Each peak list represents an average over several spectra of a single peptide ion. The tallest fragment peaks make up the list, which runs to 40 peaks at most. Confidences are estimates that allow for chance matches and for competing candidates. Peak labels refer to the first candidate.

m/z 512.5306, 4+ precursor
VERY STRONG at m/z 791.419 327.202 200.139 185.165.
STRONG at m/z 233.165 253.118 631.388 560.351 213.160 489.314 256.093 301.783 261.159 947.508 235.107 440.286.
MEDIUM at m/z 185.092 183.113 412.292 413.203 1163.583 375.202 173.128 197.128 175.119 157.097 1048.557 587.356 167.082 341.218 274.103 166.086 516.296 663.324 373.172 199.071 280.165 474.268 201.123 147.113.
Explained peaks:
147.113: y1 +K
489.314: y4 +SVR
560.351: y5 +A
631.388: y6 +A
791.419: y7 +C(+57.02)
947.508: y9 +GV
1048.557: y10 +T
1163.583: y11 +D
213.160: b2 +VL
327.202: b3 +N
440.286: b4 +I
587.356: b5 +F
185.165: a2
412.292: a4
157.097: internal GV
167.082: internal PS-H2O
173.128: internal SI-CO
183.113: internal SI-H2O
185.092: internal PS
201.123: internal SI
233.165: internal IF-CO
256.093: internal DTG-H2O
261.159: internal IF
274.103: internal DTG
341.218: internal LNI
373.172: internal DTGV
375.202: internal NIF
413.203: internal PSID
ID: VLNIFPSIDTGVC(+57.02)AASVRK
Confidence: near certain, 99%
Mods: carbamidomethylation on C13
Calculated mass: 2046.0932 Da
Matched intensity: 74%
Bonds covered: 12 of 18

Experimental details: The sample derives from Escherichia coli. Fragmentation by HCD.